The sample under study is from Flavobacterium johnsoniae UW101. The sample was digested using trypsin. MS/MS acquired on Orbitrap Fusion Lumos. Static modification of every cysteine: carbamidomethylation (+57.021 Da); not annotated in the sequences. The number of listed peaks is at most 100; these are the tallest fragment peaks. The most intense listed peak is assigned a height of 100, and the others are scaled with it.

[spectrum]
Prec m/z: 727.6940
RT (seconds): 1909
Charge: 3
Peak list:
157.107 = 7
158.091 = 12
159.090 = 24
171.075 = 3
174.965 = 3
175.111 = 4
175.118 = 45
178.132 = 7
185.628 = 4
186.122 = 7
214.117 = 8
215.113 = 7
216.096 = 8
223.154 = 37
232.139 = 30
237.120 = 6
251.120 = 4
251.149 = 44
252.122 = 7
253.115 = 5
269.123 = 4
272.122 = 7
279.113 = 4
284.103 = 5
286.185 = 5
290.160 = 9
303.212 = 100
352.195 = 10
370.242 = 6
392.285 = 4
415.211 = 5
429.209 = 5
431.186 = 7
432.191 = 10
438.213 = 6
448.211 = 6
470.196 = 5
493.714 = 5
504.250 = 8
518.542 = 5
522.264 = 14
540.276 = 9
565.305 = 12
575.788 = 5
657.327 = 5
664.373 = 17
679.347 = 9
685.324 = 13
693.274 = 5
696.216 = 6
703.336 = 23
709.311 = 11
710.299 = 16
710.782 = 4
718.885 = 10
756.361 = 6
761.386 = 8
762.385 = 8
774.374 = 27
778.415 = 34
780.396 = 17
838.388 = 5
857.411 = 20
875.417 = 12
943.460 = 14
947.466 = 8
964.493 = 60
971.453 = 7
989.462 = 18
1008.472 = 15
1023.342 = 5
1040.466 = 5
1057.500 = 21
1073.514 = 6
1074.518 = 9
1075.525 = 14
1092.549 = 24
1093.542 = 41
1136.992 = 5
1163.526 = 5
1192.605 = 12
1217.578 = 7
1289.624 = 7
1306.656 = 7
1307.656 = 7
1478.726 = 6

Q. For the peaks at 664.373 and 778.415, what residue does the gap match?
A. The residue matching the gap of 114.042 is asparagine (N), residue mass 114.043.

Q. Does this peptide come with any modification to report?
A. Yes, it has deamidation on Q11.

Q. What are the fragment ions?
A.
y(1)-H2O 157.11
y(1)-NH3 158.09
Imm-W 159.09
y(1) 175.12
int(NV-CO) 186.12
int(NV) 214.12
int(TN) 216.10
a(2) 223.15
b(2) 251.15
y(2)-NH3 286.19
y(2) 303.21
b(3) 352.20
b(8)-H2O++ 429.21
b(8)++ 438.21
b(5)-H2O 522.26
b(5) 540.28
y(4) 565.31
y(5) 664.37
b(6)-H2O 685.32
b(6) 703.34
b(7)-H2O 756.36
y(6)-NH3 761.39
b(7) 774.37
y(6) 778.42
b(8)-H2O 857.41
b(8) 875.42
y(7)-NH3 947.47
y(7) 964.49
b(9)-H2O 971.45
b(9) 989.46
y(8)-H2O 1075.53
y(8) 1093.54
y(9) 1192.61
b(11) 1217.58
y(10)-NH3 1289.62
y(10) 1306.66
y(10) 13C 1307.66
y(12) 1478.73

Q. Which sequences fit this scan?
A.
  HLTSTYATNVQ[Deamidated]WNVFDKR, good

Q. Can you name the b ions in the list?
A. b2, b3, b5, b6, b7, b8, b9 and b11.

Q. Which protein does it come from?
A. SusC-like TonB-dependent receptor (Fjoh_0736, A5FLZ8), residues 546 to 563.